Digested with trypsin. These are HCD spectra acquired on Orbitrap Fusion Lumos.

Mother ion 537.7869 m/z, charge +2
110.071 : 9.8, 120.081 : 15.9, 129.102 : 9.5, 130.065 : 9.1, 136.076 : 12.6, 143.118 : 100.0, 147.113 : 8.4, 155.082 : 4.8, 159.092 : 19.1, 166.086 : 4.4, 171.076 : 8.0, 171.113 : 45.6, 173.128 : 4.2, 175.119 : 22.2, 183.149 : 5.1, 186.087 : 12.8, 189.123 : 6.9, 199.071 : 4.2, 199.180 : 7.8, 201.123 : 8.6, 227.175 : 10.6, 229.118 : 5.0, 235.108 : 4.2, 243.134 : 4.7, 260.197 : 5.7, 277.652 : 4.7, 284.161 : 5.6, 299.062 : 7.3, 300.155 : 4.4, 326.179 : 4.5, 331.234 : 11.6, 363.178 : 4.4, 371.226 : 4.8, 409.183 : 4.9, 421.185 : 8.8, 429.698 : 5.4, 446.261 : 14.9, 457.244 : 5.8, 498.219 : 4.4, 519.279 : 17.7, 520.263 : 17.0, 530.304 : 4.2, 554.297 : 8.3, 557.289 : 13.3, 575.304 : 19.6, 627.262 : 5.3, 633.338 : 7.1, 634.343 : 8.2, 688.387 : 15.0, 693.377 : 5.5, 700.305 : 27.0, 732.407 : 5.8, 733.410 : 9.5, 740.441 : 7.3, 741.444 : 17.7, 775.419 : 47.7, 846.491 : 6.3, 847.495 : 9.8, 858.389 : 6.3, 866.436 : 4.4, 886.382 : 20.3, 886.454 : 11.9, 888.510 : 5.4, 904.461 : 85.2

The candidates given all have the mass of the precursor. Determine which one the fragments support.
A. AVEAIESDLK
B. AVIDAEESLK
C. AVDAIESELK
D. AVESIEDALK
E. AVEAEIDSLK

Choice D, AVESIEDALK. For the b and y ions, the match counts are 6 for A, 4 for B, 4 for C, 10 for D and 6 for E.

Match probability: 0.99
Fragment ions:
y1-H2O 129.102
a2 143.118
y1 147.113
b2 171.113
SI-CO internal 173.128
SI internal 201.123
VE internal 229.118
IE internal 243.134
y2 260.197
b3 300.155
y3 331.234
y4 446.261
y5-H2O 557.289
y5 575.304
y6 688.387
y7 775.419
y8-H2O 886.454
y8 904.461